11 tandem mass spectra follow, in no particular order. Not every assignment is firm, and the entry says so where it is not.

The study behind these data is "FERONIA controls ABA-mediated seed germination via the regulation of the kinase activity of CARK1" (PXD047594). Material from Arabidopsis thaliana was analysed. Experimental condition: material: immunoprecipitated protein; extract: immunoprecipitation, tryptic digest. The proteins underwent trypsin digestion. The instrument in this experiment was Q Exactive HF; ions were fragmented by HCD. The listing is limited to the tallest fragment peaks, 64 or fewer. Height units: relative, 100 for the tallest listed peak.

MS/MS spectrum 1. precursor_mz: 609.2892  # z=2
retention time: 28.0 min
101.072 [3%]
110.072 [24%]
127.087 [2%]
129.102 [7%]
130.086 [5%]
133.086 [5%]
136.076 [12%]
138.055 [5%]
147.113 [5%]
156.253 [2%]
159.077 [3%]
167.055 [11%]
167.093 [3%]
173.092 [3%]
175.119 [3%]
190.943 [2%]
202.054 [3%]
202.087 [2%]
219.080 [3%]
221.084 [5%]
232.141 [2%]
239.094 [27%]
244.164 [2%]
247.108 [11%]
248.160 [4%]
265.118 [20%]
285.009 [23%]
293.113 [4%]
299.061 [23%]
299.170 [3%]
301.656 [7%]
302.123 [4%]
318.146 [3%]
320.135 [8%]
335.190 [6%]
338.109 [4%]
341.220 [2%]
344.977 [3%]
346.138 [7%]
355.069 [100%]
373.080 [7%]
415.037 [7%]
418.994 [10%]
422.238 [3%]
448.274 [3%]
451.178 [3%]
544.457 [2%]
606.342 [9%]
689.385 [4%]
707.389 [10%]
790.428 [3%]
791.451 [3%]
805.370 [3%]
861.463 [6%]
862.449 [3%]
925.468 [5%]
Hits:
1) EYAM(ox)TGTLSTK	high
Explained peaks:
mz,ion
129.10,y1-H2O
130.09,y1-NH3
136.08,immonium Y
147.11,y1
248.16,y2
265.12,a2
293.11,b2
335.19,y3
346.14,b3-H2O
448.27,y4
606.34,y6
689.39,y7-H2O
707.39,y7
790.43,y8-CH4SO
861.46,y9-CH4SO
925.47,y9

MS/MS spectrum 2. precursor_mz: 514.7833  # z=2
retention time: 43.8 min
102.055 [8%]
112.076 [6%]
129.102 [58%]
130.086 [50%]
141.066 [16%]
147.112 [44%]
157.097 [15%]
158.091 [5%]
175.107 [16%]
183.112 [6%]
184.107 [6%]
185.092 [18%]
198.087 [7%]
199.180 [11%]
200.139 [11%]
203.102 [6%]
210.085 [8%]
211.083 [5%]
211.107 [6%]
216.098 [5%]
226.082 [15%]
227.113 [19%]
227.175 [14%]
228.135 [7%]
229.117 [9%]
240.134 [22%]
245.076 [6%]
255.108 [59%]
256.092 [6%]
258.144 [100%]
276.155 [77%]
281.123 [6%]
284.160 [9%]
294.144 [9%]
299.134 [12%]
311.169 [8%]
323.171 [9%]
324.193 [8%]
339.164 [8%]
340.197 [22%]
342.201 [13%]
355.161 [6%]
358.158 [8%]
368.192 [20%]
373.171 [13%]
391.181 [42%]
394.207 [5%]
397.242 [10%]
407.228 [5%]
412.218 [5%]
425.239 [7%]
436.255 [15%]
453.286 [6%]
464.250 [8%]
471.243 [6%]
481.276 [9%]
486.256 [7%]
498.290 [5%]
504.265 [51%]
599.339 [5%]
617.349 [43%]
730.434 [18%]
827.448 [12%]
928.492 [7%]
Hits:
1) T(-h2o)TNILLDEK	low
2) TT(-h2o)NILLDEK	very low
Explained peaks (first sequence):
mz,ion
102.06,immonium E
129.10,y1-H2O
130.09,y1-NH3
147.11,y1
157.10,a2
185.09,b2
198.09,TN-H2O internal
199.18,IL-CO internal
200.14,NI-CO internal
216.10,TN internal
227.18,IL internal
228.14,NI internal
229.12,LD internal
245.08,DE internal
258.14,y2-H2O
276.16,y2
281.12,b3-H2O
299.13,b3
342.20,LLD internal
358.16,LDE internal
373.17,y3-H2O
391.18,y3
394.21,b4-H2O
412.22,b4
471.24,LLDE internal
486.26,y4-H2O
504.27,y4
599.34,y5-H2O
617.35,y5
730.43,y6
827.45,y7-NH3
928.49,y8-NH3

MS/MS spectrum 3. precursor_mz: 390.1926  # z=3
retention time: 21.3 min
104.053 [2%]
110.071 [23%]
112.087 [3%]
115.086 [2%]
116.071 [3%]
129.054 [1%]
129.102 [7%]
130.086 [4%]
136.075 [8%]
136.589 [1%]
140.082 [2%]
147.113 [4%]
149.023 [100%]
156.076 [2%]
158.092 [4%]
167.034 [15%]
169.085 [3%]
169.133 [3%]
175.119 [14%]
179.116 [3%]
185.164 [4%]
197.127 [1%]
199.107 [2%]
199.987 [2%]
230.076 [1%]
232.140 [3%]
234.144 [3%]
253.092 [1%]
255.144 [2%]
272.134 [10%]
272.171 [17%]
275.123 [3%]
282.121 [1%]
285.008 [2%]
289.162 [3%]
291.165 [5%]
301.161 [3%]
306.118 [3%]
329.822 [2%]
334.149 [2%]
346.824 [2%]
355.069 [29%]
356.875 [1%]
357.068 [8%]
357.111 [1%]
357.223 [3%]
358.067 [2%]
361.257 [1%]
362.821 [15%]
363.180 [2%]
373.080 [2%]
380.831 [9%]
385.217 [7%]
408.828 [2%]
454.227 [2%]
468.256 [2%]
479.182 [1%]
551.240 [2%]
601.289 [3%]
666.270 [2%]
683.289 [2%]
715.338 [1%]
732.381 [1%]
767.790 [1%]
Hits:
1) RDITDNYGSK	high
Explained peaks:
mz,ion
112.09,immonium R-NH3
129.10,y1-H2O
130.09,y1-NH3
136.08,immonium Y
147.11,y1
234.14,y2
272.13,b2
291.17,y3
357.22,a3
385.22,b3
454.23,y4
468.26,b4-H2O
551.24,y5-NH3
601.29,b5
666.27,y6-NH3
683.29,y6
715.34,b6

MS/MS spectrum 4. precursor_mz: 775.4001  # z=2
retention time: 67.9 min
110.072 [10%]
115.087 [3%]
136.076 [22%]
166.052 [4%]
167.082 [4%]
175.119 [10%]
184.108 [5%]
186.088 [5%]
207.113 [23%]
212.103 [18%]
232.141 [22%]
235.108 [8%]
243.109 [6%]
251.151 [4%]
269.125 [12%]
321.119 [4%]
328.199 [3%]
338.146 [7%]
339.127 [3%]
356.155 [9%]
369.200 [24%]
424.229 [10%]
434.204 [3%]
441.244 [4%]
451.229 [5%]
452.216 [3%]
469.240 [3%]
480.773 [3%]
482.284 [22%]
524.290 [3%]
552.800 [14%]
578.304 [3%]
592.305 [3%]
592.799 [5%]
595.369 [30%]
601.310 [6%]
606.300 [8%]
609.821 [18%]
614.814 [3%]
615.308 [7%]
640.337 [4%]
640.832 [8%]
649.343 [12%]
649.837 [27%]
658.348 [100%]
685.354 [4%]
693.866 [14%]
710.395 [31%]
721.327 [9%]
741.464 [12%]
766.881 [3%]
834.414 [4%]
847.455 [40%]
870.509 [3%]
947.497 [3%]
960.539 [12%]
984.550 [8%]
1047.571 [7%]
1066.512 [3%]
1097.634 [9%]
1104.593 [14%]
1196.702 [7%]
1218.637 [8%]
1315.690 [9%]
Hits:
1) YAPNGSLHDILHGR	high
Explained peaks:
mz,ion
110.07,immonium H
136.08,immonium Y
175.12,y1
184.11,PN-CO internal
207.11,a2
212.10,PN internal
232.14,y2
235.11,b2
251.15,LH internal
269.13,PNG internal
356.16,PNGS internal
369.20,y3
424.23,y7²⁺
469.24,PNGSL internal
480.77,y8²⁺
482.28,y4
524.29,y9²⁺
552.80,y10²⁺
595.37,y5
601.31,y11-NH3²⁺
606.30,PNGSLH internal
609.82,y11²⁺
649.34,y12-H2O²⁺
649.84,y12-NH3²⁺
658.35,y12²⁺
685.35,y13-NH3²⁺
693.87,y13²⁺
710.40,y6
766.88,parent-NH3²⁺
847.46,y7
960.54,y8
1047.57,y9
1104.59,y10
1218.64,y11
1315.69,y12

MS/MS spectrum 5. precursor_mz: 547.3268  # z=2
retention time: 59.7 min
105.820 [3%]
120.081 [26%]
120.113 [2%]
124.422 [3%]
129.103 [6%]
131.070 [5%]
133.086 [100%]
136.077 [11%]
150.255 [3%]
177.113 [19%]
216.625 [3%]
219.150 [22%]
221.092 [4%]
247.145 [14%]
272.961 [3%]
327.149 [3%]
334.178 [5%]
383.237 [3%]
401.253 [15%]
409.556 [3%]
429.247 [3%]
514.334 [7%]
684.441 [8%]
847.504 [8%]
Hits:
1) VFYGILKS(-h2o)GK	very low
Explained peaks:
mz,ion
120.08,immonium F
129.10,y1-H2O
136.08,immonium Y
219.15,a2
221.09,YG internal
247.15,b2
334.18,YGI internal
383.24,y4-H2O
401.25,y4
514.33,y5
684.44,y7
847.50,y8

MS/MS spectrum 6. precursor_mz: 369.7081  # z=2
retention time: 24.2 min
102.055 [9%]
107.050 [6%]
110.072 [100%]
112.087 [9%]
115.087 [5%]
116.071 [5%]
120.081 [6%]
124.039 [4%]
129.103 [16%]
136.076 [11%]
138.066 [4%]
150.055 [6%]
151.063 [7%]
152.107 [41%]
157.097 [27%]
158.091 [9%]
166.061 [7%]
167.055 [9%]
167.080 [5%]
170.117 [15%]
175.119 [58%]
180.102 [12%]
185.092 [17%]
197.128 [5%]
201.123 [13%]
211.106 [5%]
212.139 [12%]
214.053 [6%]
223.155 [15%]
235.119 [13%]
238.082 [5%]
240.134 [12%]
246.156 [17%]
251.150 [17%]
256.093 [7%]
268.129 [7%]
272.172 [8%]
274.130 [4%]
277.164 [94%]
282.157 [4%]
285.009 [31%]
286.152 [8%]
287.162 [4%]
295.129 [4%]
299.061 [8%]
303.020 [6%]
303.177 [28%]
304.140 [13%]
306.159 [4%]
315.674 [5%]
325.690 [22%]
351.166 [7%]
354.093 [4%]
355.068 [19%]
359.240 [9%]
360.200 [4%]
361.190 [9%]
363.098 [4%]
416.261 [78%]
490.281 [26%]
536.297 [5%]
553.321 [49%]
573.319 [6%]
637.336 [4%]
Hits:
1) HSPGLAR picked at isotope +1	medium
2) HGSPLAR picked at isotope +1	very low
Explained peaks (first sequence):
mz,ion
110.07,immonium H
112.09,immonium R-NH3
158.09,y1-NH3
175.12,y1
246.16,y2
304.14,b3-H2O
359.24,y3
360.20,parent-H2O²⁺
416.26,y4

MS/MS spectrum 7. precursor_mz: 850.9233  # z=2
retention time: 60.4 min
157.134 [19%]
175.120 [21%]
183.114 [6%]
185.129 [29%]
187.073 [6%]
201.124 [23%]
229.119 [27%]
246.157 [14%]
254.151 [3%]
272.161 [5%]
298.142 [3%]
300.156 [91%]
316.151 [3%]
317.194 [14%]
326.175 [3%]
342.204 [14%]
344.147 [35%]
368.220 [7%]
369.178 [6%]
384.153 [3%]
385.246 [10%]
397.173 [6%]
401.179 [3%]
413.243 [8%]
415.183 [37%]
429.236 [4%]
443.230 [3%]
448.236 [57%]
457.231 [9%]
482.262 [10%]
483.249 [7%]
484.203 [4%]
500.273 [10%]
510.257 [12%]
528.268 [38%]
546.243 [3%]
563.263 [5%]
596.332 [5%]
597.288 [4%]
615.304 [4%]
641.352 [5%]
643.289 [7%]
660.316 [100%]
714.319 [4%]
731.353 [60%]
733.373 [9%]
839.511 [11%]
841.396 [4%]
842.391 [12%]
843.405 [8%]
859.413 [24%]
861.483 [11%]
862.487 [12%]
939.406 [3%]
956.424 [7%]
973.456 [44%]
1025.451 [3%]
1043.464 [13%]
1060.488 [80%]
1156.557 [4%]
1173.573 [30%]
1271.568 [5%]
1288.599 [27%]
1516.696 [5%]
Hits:
1) IADLDLSNQAPDMAAR	medium
Explained peaks:
mz,ion
157.13,a2
175.12,y1
183.11,LS-H2O internal
185.13,b2
187.07,AD internal
201.12,LS internal
229.12,DL internal
246.16,y2
272.16,a3
298.14,DLS-H2O internal
300.16,b3
316.15,DLS internal
317.19,y3
342.20,LDL internal
344.15,DLD internal
385.25,a4
401.18,SNQA internal
413.24,b4
415.18,ADLD internal
429.24,LDLS internal
443.23,LSNQ internal
448.24,y4
457.23,DLDL internal
500.27,a5
510.26,b5-H2O
528.27,b5
563.26,y5
641.35,b6
643.29,y6-NH3
660.32,y6
731.35,y7
841.40,y8-H2O
859.41,y8
956.42,y9-NH3
973.46,y9
1043.46,y10-NH3
1060.49,y10
1173.57,y11
1271.57,y12-NH3
1288.60,y12

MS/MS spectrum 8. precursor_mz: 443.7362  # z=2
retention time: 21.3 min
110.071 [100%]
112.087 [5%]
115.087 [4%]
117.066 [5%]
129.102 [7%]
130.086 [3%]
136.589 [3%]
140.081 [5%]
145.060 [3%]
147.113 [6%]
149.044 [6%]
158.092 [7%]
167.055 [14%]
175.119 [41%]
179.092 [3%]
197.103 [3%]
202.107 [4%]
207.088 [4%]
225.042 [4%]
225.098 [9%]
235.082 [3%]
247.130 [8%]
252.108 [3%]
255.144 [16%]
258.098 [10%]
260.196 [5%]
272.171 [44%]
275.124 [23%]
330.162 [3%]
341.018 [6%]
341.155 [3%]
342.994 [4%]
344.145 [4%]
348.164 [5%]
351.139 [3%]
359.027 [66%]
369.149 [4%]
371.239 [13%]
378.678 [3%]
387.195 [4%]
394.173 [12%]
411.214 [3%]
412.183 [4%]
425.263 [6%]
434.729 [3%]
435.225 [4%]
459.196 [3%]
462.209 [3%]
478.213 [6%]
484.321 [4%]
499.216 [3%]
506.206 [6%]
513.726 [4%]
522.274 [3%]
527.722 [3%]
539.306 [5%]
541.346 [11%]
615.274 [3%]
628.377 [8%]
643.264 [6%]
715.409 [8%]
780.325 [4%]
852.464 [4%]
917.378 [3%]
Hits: none found

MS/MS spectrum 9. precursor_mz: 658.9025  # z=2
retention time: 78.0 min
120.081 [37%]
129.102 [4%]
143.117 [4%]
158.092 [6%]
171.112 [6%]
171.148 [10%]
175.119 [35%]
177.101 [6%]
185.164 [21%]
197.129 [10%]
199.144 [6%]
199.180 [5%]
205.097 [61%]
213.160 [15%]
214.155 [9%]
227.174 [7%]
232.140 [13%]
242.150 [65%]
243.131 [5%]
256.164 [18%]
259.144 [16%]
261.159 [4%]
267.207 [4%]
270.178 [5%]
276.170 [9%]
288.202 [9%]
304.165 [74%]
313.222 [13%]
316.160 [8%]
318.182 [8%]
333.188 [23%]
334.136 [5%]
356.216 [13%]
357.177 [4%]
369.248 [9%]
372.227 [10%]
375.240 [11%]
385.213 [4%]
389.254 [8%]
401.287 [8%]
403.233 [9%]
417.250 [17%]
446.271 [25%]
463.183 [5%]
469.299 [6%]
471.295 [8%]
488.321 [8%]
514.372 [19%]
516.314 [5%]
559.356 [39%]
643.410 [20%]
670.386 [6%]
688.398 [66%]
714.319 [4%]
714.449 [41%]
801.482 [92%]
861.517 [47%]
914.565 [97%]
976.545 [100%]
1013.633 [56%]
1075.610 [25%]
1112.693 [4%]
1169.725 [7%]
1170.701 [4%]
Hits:
1) FGVVLLELLTGR	low
2) FGVVLLEILTGR	very low
3) FGVVLLELITGR	very low
4) FGVVLLEIITGR	very low
Explained peaks (first sequence):
mz,ion
120.08,immonium F
158.09,y1-NH3
171.15,VV-CO internal
175.12,y1
177.10,a2
185.16,VL-CO internal
199.14,VV internal
199.18,LL-CO internal
205.10,b2
213.16,VL internal
227.17,LL internal
232.14,y2
243.13,LE internal
256.16,GVV internal
276.17,a3
304.17,b3
316.16,y3-NH3
333.19,y3
356.22,LLE internal
369.25,GVVL internal
375.24,a4
403.23,b4
446.27,y4
469.30,LLEL internal
488.32,a5
516.31,b5
559.36,y5
670.39,y6-H2O
688.40,y6
801.48,y7
914.57,y8
1013.63,y9
1112.69,y10
1169.73,y11

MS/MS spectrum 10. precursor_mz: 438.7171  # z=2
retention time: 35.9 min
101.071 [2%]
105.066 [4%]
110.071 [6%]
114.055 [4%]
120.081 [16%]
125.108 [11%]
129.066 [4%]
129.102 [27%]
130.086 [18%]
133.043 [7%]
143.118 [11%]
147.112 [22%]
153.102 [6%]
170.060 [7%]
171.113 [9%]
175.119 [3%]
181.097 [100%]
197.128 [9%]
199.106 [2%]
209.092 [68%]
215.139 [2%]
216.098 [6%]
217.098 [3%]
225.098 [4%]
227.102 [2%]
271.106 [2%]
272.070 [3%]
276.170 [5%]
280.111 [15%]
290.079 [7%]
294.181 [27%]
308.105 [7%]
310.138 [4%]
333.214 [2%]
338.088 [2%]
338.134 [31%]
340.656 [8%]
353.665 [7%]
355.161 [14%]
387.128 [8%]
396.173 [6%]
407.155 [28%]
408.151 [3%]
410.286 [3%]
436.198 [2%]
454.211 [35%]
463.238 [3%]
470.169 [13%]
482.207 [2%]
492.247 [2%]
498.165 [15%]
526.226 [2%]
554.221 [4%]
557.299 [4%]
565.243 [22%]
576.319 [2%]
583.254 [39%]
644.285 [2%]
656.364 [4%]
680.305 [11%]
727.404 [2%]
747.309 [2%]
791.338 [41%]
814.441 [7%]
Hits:
1) IT(-h2o)PEC(cam)FK	fairly high
Explained peaks:
mz,ion
120.08,immonium F
129.10,y1-H2O
130.09,y1-NH3
133.04,immonium C(cam)
147.11,y1
197.13,b2
276.17,b3-H2O
294.18,b3
310.14,T(-h2o)PE internal
340.66,y5²⁺
436.20,y3-H2O
454.21,y3
470.17,T(-h2o)PEC(cam) internal
565.24,b5-H2O
583.25,b5
680.31,y5

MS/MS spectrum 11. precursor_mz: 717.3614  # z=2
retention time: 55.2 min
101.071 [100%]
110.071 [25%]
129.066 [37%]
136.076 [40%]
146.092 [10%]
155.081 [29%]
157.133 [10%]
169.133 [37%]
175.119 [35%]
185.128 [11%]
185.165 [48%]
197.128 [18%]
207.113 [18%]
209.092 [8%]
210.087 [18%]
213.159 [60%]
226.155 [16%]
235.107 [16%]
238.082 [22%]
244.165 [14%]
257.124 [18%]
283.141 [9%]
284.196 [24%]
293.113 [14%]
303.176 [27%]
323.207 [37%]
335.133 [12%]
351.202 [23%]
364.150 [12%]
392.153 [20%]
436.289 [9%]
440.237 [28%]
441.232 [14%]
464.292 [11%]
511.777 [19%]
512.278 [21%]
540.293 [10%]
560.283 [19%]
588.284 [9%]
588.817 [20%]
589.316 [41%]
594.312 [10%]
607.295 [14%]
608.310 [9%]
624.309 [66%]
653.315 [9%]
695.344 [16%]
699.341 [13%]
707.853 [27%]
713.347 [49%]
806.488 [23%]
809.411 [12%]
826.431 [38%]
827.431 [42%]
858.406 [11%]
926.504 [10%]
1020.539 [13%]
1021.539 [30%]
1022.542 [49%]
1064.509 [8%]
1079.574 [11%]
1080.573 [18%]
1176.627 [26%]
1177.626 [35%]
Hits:
1) VLAYEYAPNGSLH	medium
Explained peaks:
mz,ion
110.07,immonium H
136.08,immonium Y
185.17,a2
213.16,b2
283.14,APN internal
284.20,b3
364.15,AYE internal
624.31,y6
695.34,y7
858.41,y8